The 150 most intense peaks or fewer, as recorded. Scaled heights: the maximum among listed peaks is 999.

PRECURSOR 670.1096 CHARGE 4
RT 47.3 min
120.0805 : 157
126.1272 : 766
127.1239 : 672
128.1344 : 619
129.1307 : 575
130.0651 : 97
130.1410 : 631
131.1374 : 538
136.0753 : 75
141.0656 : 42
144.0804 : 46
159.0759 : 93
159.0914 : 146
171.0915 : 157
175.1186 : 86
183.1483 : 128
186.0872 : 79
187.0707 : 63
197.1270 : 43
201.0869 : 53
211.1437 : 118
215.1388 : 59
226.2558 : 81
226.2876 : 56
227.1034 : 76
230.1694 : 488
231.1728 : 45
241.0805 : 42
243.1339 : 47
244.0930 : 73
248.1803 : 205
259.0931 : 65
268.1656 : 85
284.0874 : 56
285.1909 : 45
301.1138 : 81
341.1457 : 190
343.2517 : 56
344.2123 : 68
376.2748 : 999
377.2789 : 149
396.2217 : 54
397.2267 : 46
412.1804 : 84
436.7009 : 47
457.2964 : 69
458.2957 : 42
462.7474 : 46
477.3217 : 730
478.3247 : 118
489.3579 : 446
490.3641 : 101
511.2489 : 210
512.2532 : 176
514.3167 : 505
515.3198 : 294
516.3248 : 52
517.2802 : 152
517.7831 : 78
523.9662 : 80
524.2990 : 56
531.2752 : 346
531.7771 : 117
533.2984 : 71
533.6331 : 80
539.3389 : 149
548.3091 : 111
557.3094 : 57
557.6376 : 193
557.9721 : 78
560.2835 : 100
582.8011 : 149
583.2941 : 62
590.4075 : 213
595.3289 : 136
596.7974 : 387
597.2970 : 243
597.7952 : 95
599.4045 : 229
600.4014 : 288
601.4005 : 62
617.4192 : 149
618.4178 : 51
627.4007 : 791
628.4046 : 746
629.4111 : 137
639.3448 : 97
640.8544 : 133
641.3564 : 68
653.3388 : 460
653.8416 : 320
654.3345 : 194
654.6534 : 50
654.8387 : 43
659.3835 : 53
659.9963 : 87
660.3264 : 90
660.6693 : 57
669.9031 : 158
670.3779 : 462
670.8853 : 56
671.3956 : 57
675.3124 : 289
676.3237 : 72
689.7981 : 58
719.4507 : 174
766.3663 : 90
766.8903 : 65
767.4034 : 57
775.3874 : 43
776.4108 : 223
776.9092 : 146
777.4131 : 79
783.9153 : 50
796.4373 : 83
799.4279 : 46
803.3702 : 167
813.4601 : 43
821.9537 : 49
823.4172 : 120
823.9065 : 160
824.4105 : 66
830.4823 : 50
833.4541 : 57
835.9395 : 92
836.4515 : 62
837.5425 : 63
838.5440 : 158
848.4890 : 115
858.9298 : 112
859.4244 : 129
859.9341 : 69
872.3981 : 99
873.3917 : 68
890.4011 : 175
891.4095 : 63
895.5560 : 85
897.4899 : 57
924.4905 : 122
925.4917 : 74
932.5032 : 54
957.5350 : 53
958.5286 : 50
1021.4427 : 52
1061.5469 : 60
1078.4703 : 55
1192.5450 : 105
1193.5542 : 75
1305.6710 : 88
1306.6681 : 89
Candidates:
#1 [+229.1629]-C[+57.0215]IVGHQHMIPENALEEITK[+229.1629] (near certain)
Modifications: a TMT 6/10/11-plex tag on the N-terminus, carbamidomethylation on C1 and a TMT 6/10/11-plex tag on K19 | Precursor mass error: -1.5 ppm | Intensity explained: 43% | Cleavages seen: 12 of 18 | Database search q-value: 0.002 | Source protein: Nuclear receptor-binding protein (NRBP1, Q9UHY1) | Termini: one end was not made by the enzyme
Annotated peaks:
126.1272 reporter ion
127.1239 reporter ion
128.1344 reporter ion
129.1307 reporter ion
130.1410 reporter ion
131.1374 reporter ion
230.1694 intact tag
231.1728 intact tag M+1
341.1457 int(PEN)
376.2748 y1
377.2789 y1 M+1
412.1804 int(PENA)
462.7474 b6++
477.3217 y2
478.3247 y2 M+1
531.2752 b7++
531.7771 b7++ M+1
590.4075 y3
596.7974 b8++
597.2970 b8++ M+1
597.7952 b8++ M+2
653.3388 b9++
653.8416 b9++ M+1
719.4507 y4
796.4373 b5
823.4172 b12++
830.4823 y5-H2O
848.4890 y5
858.9298 b13++
859.4244 b13++ M+1
924.4905 b6
925.4917 b6 M+1
932.5032 y14-H2O++
1061.5469 b7
1305.6710 b9
1306.6681 b9 M+1

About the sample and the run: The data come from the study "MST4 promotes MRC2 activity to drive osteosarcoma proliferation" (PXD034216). Sample species: Homo sapiens. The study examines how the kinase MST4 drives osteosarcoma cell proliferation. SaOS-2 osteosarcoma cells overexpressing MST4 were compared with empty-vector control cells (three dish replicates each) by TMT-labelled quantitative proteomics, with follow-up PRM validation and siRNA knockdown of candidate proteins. Sample conditions: strain: SaOS-2; material: osteosarcoma cells; tmt mix: MST4 overexpression and empty vector control, three replicates each. Proteolysis was carried out with trypsin. Instrument: Orbitrap Fusion; fragmentation: HCD.